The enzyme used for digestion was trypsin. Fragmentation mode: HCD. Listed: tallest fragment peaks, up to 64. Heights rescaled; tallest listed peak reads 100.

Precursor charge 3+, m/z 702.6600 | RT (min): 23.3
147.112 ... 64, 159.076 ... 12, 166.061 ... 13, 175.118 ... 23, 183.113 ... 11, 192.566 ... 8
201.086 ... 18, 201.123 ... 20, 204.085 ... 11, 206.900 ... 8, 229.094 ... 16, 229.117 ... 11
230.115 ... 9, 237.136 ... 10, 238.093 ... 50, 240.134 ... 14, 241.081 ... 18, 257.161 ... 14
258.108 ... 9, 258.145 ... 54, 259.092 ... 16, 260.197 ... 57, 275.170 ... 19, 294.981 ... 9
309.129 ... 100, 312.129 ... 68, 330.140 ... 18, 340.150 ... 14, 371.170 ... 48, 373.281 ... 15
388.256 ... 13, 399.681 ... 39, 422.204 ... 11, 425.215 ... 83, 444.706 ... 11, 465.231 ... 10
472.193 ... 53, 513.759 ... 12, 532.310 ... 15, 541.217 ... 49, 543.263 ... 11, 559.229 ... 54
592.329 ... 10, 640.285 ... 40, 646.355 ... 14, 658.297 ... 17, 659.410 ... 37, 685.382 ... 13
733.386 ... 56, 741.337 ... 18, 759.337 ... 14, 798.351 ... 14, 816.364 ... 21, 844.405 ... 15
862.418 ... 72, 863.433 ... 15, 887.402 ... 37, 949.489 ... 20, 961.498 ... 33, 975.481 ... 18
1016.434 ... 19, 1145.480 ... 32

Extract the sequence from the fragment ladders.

The precursor, m/z 702.6600 with charge state 3+, has neutral mass 2104.958 Da.

The y series goes from the C-terminus, and its starting value is water plus a proton (19.018):
y1 147.112: +128.094 = K
y2 275.170: +128.058 = Q
y3 388.256: +113.086 = L/I
y5 532.310: +144.054 = a gap that fits G + S (order open)
y6 646.355: +114.045 = N
y7 733.386: +87.031 = S
y8 862.418: +129.032 = E
y9 961.498: +99.080 = V
From the final y ion to the full peptide (MH+): 1144.47 = a stretch of undetermined residues

For the b series, read from the N-terminus and start from a proton (1.007):
b ion 238.093: +237.086 = a stretch of undetermined residues
b ion 309.129: +71.036 = A
b ion 472.193: +163.064 = Y
b ion 559.229: +87.036 = S
b ion 658.297: +99.068 = V
b ion 759.337: +101.040 = T
b ion 816.364: +57.027 = G
b ion 887.402: +71.038 = A
b ion 1016.434: +129.032 = E
b ion 1145.480: +129.046 = E

What the steps support is (237.086 Da)AYSVTGAEEVESN(144.054 Da)LQK; they leave the rest open. L = Leu or Ile.

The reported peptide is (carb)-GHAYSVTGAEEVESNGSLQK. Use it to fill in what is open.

(carb)-GH accounts for the 237.086 gap (calc. 237.086).
GS accounts for the 144.054 gap (calc. 144.053).
The whole peptide comes to 2104.966 Da, against 2104.958 measured.

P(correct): 99%
What each peak is:
147.112	y1
159.076	int. TG
183.113	int. VT-H2O
201.086	int. AE
201.123	int. VT
229.117	int. EV
230.115	int. TGA
238.093	b2
241.081	int. EE-H2O
257.161	y2-H2O
258.108	int. GAE
258.145	y2-NH3
259.092	int. EE
275.170	y2
309.129	b3
371.170	b7-H2O++
388.256	y3
399.681	b8-H2O++
472.193	b4
532.310	y5
541.217	b5-H2O
559.229	b5
640.285	b6-H2O
646.355	y6
658.297	b6
733.386	y7
741.337	b7-H2O
759.337	b7
798.351	b8-H2O
816.364	b8
844.405	y8-H2O
862.418	y8
887.402	b9
961.498	y9
1016.434	b10
1145.480	b11